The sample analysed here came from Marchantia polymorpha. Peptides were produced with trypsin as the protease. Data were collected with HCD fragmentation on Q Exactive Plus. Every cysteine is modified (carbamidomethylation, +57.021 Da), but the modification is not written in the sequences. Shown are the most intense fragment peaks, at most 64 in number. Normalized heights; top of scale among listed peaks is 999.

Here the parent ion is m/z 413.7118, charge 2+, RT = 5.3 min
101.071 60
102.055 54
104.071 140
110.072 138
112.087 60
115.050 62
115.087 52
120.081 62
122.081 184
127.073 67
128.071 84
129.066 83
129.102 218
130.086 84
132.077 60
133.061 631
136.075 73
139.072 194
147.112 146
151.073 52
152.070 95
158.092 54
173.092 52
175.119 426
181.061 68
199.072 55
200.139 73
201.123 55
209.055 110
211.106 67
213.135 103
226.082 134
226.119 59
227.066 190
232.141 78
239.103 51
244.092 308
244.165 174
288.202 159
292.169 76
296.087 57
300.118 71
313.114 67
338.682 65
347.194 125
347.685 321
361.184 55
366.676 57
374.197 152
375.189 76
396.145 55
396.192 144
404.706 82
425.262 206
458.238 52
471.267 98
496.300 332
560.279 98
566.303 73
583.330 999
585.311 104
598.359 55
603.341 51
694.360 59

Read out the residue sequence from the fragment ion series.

Precursor: m/z 413.7118; charge: 2+; neutral mass: 825.409 Da.

y series, read from the C-terminus, beginning at water plus a proton (19.018):
y1 175.119: +156.101 = R
y2 288.202: +113.083 = L/I
y3 425.262: +137.060 = H
y4 496.300: +71.038 = A
y5 583.330: +87.030 = S
From the final y ion to the whole peptide (MH+): 243.09 = possibly D + Q, or E + N, or G + W

Reading, N- to C-terminus: [243.09 Da]SAHLR (unresolved stretches are given as masses). Each L may be isoleucine.

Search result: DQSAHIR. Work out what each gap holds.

243.09 Da is DQ, whose residues add up to 243.086.
Peptide mass: 825.409 Da (calculated).

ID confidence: 0.99
Marked peaks:
583.330,y5
175.119,y1
496.300,y4
347.685,y6-NH3++
244.092,b2
425.262,y3
227.066,b2-NH3
288.202,y2
110.072,imm. H
226.082,b2-H2O
347.194,y6-H2O++
404.706,precursor-H2O++
292.169,y5++
566.303,y5-NH3
313.114,b3-H2O
112.087,imm. R-NH3
101.071,imm. Q
694.360,y6-NH3
158.092,y1-NH3